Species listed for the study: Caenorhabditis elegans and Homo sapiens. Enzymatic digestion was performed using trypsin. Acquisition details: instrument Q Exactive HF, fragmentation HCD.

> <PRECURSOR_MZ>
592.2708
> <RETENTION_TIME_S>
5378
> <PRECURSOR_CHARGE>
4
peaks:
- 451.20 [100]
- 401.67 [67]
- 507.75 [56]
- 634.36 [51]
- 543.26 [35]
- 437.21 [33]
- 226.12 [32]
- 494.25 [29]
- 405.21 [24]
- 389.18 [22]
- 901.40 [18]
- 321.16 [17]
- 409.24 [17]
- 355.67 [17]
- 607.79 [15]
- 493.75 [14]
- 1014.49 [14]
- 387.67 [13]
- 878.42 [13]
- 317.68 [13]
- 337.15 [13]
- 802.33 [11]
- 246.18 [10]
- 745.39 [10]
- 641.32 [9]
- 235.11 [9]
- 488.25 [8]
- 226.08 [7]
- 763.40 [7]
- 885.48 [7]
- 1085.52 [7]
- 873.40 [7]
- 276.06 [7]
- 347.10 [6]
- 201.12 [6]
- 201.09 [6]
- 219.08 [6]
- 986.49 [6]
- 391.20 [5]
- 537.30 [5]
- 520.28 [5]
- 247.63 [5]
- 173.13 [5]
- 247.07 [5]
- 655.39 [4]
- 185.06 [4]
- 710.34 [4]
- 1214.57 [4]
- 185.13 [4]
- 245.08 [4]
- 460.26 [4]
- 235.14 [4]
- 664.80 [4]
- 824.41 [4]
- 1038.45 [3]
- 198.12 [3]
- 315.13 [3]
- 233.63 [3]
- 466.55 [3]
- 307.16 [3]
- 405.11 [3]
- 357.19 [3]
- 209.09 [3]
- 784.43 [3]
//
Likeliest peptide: not identified
Measured neutral mass: 2365.054 Da